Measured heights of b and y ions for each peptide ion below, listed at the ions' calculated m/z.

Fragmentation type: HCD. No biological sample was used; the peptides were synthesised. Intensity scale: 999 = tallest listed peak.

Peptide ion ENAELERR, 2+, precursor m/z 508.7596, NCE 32
175.1190 938 y(1)
244.0928 285 b(2)
287.1770 387 y(4)(2+)
315.1299 184 b(3)
331.2201 836 y(2)
444.1725 204 b(4)
444.2383 999 y(7)(2+)
573.3467 204 y(4)
842.4003 285 b(7)

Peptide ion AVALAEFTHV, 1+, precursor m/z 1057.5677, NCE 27
171.1128 40 b(2)
242.1499 250 b(3)
255.1452 999 y(2)
355.2340 230 b(4)
356.1928 769 y(3)
426.2711 270 b(5)
503.2613 679 y(4)
555.3137 410 b(6)
632.3038 440 y(5)
702.3821 330 b(7)
703.3409 410 y(6)
803.4298 380 b(8)
816.4250 230 y(7)
887.4622 290 y(8)
940.4887 679 b(9)

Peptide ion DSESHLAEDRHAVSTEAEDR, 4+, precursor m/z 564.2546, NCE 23
175.1190 55 y(1)
203.0663 111 b(2)
245.6164 111 y(4)(2+)
290.1459 222 y(2)
360.6616 166 y(6)(2+)
404.1776 166 y(7)(2+)
419.1885 389 y(3)
450.2007 166 b(12)(3+)
462.5516 55 y(12)(3+)
483.2235 555 b(13)(3+)
490.2256 999 y(4)
512.2342 333 b(14)(3+)
545.9167 166 b(15)(3+)
588.9310 666 b(16)(3+)
612.6100 222 b(17)(3+)
619.2682 555 y(5)
639.2789 166 b(11)(2+)
641.6365 278 y(17)(3+)
674.7974 500 b(12)(2+)
684.6508 500 y(18)(3+)
713.6614 111 y(19)(3+)
720.3159 222 y(6)
724.3317 555 b(13)(2+)
767.8477 278 b(14)(2+)
807.3479 555 y(7)
818.3715 111 b(15)(2+)
882.8928 166 b(16)(2+)

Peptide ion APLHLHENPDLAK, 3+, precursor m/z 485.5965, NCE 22
147.1128 300 y(1)
169.0972 400 b(2)
218.1499 100 y(2)
272.1605 150 y(5)(2+)
282.1812 100 b(3)
331.2340 350 y(3)
335.1952 300 b(6)(2+)
393.7032 100 y(7)(2+)
399.7165 350 b(7)(2+)
419.2401 100 b(4)
456.7379 500 b(8)(2+)
518.7747 250 y(9)(2+)
543.3137 250 y(5)
562.7778 450 b(10)(2+)
587.3042 500 y(10)(2+)
619.3198 200 b(11)(2+)
643.8462 999 y(11)(2+)
654.8384 200 b(12)(2+)
657.3566 100 y(6)
669.3831 50 b(6)
692.3726 500 y(12)(2+)
786.3992 100 y(7)

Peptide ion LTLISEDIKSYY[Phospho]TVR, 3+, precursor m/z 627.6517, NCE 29
175.1190 40 y(1)
215.1390 280 b(2)
328.2231 50 b(3)
375.2350 20 y(3)
441.3072 20 b(4)
498.7311 60 y(7)(2+)
555.2732 140 y(8)(2+)
612.7867 70 y(9)(2+)
618.2647 40 y(4)
677.3079 70 y(10)(2+)
720.8240 999 y(11)(2+)
777.3660 699 y(12)(2+)
781.3280 60 y(5)
833.9080 959 y(13)(2+)
868.3600 290 y(6)
884.4319 370 y(14)(2+)
996.4550 110 y(7)
1109.5391 40 y(8)
1224.5660 30 y(9)
1440.6406 30 y(11)

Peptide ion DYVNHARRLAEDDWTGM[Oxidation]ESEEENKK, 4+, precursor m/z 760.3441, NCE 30
147.1128 210 y(1)
275.2078 50 y(2)
389.2507 110 y(3)
432.2089 150 y(7)(2+)
496.7302 50 y(8)(2+)
518.2933 80 y(4)
519.2465 40 b(13)(3+)
570.2479 140 y(9)(2+)
581.2729 60 b(14)(3+)
598.7586 110 y(10)(2+)
614.9554 40 b(15)(3+)
647.3359 170 y(5)
663.3391 50 b(11)(2+)
720.8525 280 b(12)(2+)
776.3785 210 y(6)
778.3660 999 b(13)(2+)
863.4105 370 y(7)
871.4057 400 b(14)(2+)
921.9295 260 b(15)(2+)
950.4402 709 b(16)(2+)
992.4531 300 y(8)
1023.9579 150 b(17)(2+)
1088.4792 70 b(18)(2+)
1196.5100 80 y(10)

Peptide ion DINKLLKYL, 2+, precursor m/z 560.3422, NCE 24
132.1019 80 y(1)
229.1183 250 b(2)
295.1652 919 y(2)
343.1612 120 b(3)
413.2633 30 b(7)(2+)
423.2602 280 y(3)
446.2867 360 y(7)(2+)
471.2562 110 b(4)
494.7949 999 b(8)(2+)
502.8288 270 y(8)(2+)
536.3442 150 y(4)
584.3402 220 b(5)
649.4283 190 y(5)
697.4243 490 b(6)
777.5233 90 y(6)
825.5193 470 b(7)
891.5662 240 y(7)
988.5826 40 b(8)

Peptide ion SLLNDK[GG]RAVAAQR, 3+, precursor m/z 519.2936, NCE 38
175.1190 150 y(1)
201.1234 220 b(2)
303.1775 20 y(2)
314.2074 10 b(3)
374.2146 40 y(3)
386.2328 40 y(7)(2+)
445.2518 130 y(4)
507.3018 689 y(8)(2+)
544.3202 60 y(5)
564.8152 180 y(9)(2+)
615.3573 120 y(6)
621.8367 639 y(10)(2+)
678.3787 999 y(11)(2+)
734.9208 30 y(12)(2+)

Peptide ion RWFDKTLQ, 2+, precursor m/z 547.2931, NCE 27
147.0764 999 y(1)
260.1605 420 y(2)
361.2082 80 y(3)
417.7165 150 b(6)(2+)
469.2425 100 y(7)(2+)
474.2585 569 b(7)(2+)
489.3031 140 y(4)
490.2561 60 b(3)
605.2831 380 b(4)
733.3780 430 b(5)
834.4257 390 b(6)
937.4778 60 y(7)
947.5098 869 b(7)

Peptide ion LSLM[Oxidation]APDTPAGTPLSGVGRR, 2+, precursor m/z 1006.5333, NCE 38
175.1190 200 y(1)
201.1234 100 b(2)
314.2074 50 b(3)
461.2428 20 b(4)
544.3314 30 y(5)
584.3333 290 y(12)(2+)
634.8571 999 y(13)(2+)
740.8970 110 y(15)(2+)
776.4155 60 y(16)(2+)
841.5002 110 y(8)
1167.6593 80 y(12)
1268.7069 50 y(13)
1480.7866 30 y(15)

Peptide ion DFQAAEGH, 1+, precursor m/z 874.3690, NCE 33
156.0768 879 y(1)
213.0982 999 y(2)
263.1026 160 b(2)
342.1408 500 y(3)
391.1612 519 b(3)
413.1779 529 y(4)
462.1983 500 b(4)
484.2150 400 y(5)
533.2354 230 b(5)
662.2780 50 b(6)
719.2995 50 b(7)
759.3420 60 y(7)

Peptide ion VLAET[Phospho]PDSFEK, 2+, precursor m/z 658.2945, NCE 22
147.1128 70 y(1)
213.1598 669 b(2)
276.1554 30 y(2)
284.1969 180 b(3)
413.2395 100 b(4)
423.2238 30 y(3)
510.2558 80 y(4)
516.6997 30 y(8)(2+)
552.2183 779 y(9)(2+)
608.7603 350 y(10)(2+)
625.2828 30 y(5)
722.3356 340 y(6)
903.3495 170 y(7)
1032.3921 210 y(8)
1103.4293 999 y(9)
1169.4762 30 b(10)
1216.5133 70 y(10)